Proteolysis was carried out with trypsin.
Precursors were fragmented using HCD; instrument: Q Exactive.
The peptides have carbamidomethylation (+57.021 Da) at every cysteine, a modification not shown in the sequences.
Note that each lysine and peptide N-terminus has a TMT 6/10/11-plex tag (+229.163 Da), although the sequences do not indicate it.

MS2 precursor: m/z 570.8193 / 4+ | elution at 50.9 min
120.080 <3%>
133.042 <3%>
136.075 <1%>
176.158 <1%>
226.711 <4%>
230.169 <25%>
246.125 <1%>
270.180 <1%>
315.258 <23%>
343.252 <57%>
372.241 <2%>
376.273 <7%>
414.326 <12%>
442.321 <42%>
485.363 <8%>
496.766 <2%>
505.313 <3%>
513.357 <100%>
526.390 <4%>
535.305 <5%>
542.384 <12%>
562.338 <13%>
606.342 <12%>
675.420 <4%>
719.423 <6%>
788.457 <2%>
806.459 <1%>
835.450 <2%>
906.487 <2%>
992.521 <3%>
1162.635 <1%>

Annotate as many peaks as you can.
133.042 imm(C(cam)), 136.075 imm(Y), 230.169 cleaved tag, 372.241 b2, 376.273 y1, 505.313 y2, 535.305 b3, 562.338 y3, 606.342 b4, 675.420 y4, 719.423 b5, 806.459 b6, 835.450 y5, 906.487 y6, 992.521 b8, 1162.635 b10

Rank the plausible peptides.
AAYALSEGLGVIACIGEK, probability 99%

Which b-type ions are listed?
b2, b3, b4, b5, b6, b8 and b10.